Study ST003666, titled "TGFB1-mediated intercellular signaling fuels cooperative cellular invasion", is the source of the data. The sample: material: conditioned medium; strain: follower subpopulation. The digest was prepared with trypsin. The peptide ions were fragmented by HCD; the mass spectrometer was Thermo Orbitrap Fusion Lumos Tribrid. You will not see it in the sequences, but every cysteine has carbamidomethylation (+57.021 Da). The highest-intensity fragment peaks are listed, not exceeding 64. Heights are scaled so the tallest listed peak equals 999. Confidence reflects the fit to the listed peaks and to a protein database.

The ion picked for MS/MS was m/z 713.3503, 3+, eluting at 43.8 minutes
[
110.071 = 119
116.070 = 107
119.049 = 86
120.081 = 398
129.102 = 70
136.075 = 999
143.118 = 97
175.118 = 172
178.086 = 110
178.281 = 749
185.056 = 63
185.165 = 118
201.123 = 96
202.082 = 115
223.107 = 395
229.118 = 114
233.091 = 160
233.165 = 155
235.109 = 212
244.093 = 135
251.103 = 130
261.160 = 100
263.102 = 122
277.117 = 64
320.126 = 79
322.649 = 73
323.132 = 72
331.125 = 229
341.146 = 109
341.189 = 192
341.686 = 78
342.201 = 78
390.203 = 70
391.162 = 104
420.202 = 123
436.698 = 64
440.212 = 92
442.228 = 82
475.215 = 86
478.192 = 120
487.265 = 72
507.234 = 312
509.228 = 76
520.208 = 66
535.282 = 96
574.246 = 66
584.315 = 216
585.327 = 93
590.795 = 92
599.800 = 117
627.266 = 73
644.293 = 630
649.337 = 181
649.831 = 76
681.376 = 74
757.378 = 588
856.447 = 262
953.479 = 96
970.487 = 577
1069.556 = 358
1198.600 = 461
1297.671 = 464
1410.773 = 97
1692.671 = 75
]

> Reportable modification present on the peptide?
No modifications to list.

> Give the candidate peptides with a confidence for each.
YSSNEFIVEVNVLHSMNR
Estimated probability: 99%

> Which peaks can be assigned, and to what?
* 175.118 = y(1)
* 420.202 = y(3)
* 507.234 = y(4)
* 644.293 = y(5)
* 322.649 = y(5)²⁺
* 757.378 = y(6)
* 856.447 = y(7)
* 970.487 = y(8)
* 1069.556 = y(9)
* 535.282 = y(9)²⁺
* 1198.600 = y(10)
* 599.800 = y(10)²⁺
* 1297.671 = y(11)
* 649.337 = y(11)²⁺
* 251.103 = b(2)
* 627.266 = y(5)-NH3
* 590.795 = y(10)-H2O²⁺
* 233.091 = b(2)-H2O
* 320.126 = b(3)-H2O
* 223.107 = a(2)
* 201.123 = internal-VE-CO
* 202.082 = internal-SN
* 229.118 = internal-VE
* 233.165 = internal-FI-CO
* 244.093 = internal-NE
* 261.160 = internal-FI
* 277.117 = internal-EF
* 331.125 = internal-SNE
* 342.201 = internal-IVE
* 390.203 = internal-EFI
* 391.162 = internal-NEF
* 442.228 = internal-VEVN
* 478.192 = internal-SNEF
* 110.071 = imm. H
* 120.081 = imm. F
* 136.075 = imm. Y

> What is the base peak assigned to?
That peak, m/z 136.075, is imm. Y: the immonium ion of tyrosine.